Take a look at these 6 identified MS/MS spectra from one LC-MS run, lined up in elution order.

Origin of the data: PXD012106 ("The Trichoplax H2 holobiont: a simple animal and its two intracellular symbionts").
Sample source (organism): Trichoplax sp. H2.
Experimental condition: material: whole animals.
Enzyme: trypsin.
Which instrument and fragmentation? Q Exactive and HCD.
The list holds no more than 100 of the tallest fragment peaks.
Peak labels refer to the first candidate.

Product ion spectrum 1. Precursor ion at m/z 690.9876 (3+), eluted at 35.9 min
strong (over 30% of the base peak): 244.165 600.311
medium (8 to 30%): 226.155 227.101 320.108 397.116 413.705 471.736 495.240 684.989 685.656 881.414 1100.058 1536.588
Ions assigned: 244.17 y2, 881.41 y7, 600.31 b5, 413.71 b7^2, 495.24 b8^2, 226.16 y2-18, 684.99 precursor-18^3, 227.10 internal EP
Best match: RADKEPEYNSQDQEHPK
Confidence: 90%

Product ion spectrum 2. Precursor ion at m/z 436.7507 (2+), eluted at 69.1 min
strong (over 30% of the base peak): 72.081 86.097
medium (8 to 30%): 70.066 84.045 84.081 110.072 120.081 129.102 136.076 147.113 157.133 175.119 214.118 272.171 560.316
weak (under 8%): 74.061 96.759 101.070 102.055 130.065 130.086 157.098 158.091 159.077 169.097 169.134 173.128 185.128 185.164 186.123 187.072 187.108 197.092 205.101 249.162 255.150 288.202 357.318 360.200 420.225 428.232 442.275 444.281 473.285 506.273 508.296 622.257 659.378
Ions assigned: 175.12 y1, 360.20 y3, 473.29 y4, 560.32 y5, 659.38 y6, 214.12 b2, 158.09 y1-17, 197.09 b2-17, 186.12 a2, 428.23 precursor-17^2, 157.13 internal IA-28, 169.10 internal VS-18, 185.13 internal IA, 187.11 internal VS, 72.08 Imm-V, 86.10 Imm-L/I
Best match: VNVSIANR
Confidence: 99%

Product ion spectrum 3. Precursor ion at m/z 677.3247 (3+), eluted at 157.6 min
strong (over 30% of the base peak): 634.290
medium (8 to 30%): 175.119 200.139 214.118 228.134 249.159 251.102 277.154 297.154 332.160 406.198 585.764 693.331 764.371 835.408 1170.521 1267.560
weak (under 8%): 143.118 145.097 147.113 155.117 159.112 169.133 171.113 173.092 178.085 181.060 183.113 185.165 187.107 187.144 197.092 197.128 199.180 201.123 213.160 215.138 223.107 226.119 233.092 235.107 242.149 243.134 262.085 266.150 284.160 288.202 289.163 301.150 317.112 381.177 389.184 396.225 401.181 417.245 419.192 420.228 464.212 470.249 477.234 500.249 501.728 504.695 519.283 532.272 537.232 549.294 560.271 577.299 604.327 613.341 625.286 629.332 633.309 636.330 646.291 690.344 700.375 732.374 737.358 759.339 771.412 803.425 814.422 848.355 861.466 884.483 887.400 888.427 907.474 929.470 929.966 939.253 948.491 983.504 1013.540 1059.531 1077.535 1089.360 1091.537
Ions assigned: 147.11 y1, 420.23 y3, 759.34 y6, 887.40 y7, 537.23 y9^2, 1170.52 y10, 585.76 y10^2, 1267.56 y11, 634.29 y11^2, 251.10 b2, 464.21 b4, 577.30 b5, 625.29 y11-18^2, 233.09 b2-18, 332.16 b3-18, 560.27 b5-17, 223.11 a2, 266.15 internal PPA, 284.16 internal SVP, 301.15 internal SVN, 381.18 internal PPAD, 646.29 internal PPADQH
Best match: YSVNISVPPADQHSDC(cam)IK
Confidence: 99%

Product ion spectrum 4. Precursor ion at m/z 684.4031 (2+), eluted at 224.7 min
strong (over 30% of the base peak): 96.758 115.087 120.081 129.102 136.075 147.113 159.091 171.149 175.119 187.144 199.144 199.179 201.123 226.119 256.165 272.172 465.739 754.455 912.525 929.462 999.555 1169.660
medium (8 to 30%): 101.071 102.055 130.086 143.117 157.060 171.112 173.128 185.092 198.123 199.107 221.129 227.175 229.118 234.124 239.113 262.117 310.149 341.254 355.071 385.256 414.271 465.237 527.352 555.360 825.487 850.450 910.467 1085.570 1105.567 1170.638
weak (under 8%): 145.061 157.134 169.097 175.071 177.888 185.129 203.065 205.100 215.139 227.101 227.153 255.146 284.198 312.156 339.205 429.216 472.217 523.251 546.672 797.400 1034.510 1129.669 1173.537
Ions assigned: 175.12 y1, 272.17 y2, 385.26 y3, 555.36 y5, 754.46 y7, 825.49 y8, 912.53 y9, 999.56 y10, 1169.66 y12, 199.14 b2, 256.17 b3, 255.15 y2-17, 171.15 a2, 284.20 internal GLL, 101.07 Imm-Q
Best match: VVGLSSAAQGLLPR
Confidence: 99%

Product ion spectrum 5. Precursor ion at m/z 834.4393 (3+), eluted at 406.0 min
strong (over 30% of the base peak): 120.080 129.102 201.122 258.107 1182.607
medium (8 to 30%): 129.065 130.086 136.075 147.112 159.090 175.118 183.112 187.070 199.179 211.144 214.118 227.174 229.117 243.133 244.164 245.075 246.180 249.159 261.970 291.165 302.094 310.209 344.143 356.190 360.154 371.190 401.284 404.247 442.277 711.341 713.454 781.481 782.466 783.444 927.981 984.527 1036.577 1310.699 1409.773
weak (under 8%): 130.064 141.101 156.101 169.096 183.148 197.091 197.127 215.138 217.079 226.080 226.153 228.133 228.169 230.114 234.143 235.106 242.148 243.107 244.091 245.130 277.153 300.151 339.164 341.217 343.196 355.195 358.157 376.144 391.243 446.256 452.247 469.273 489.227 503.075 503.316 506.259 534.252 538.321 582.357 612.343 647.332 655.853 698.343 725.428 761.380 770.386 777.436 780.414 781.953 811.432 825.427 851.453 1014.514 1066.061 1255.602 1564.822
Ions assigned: 147.11 y1, 234.14 y2, 291.17 y3, 404.25 y4, 503.32 y5, 713.45 y7, 777.44 y14^2, 927.98 y16^2, 984.53 y17^2, 1066.06 y18^2, 129.07 b2, 258.11 b3, 371.19 b4, 534.25 b5, 647.33 b6, 129.10 y1-18, 130.09 y1-17, 230.11 a3, 343.20 a4, 506.26 a5, 300.15 internal GEL, 310.21 internal PLV, 356.19 internal LNQ, 136.08 Imm-Y, 159.09 Imm-W
Best match: AGELYIWDLNQVDRDPLVIGSK
Confidence: 99%

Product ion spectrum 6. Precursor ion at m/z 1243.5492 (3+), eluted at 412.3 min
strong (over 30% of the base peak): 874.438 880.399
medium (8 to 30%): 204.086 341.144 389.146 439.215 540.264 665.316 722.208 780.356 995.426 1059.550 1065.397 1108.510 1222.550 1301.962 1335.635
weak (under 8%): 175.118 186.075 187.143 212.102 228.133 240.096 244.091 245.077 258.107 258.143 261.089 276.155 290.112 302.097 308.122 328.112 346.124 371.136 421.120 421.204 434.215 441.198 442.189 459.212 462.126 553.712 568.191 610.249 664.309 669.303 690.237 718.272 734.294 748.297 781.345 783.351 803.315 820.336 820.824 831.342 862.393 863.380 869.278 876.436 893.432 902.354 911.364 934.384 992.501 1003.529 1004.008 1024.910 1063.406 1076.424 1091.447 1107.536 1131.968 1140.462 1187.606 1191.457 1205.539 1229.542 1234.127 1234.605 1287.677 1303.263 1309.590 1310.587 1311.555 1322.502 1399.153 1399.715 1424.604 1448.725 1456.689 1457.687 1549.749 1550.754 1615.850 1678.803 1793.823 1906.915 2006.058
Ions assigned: 276.16 y2, 439.22 y3, 540.26 y4, 669.30 y5, 783.35 y6, 880.40 y7, 995.43 y8, 1108.51 y9, 1222.55 y10, 1335.64 y11, 1448.73 y12, 1549.75 y13, 1678.80 y14, 1793.82 y15, 1906.92 y16, 1107.54 y19^2, 258.14 y2-18, 421.20 y3-18, 862.39 y7-18, 863.38 y7-17, 1205.54 y10-17, 1309.59 y22-18^2, 1076.42 b9-17, 1131.97 b19-18^2, 212.10 internal PN, 228.13 internal LN, 240.10 internal EQ-18, 244.09 internal NE, 245.08 internal DE, 258.11 internal EQ, 261.09 internal ME, 290.11 internal YGS-18, 308.12 internal YGS, 328.11 internal EES-18, 341.14 internal PNE, 346.12 internal EES, 371.14 internal MEQ-18, 389.15 internal MEQ, 442.19 internal PNET, 734.29 internal PNETYE, 1550.75 y13+i
Best match: MKEESDIMEQMYGSYIDETILNLDPNETYEK
Confidence: 90%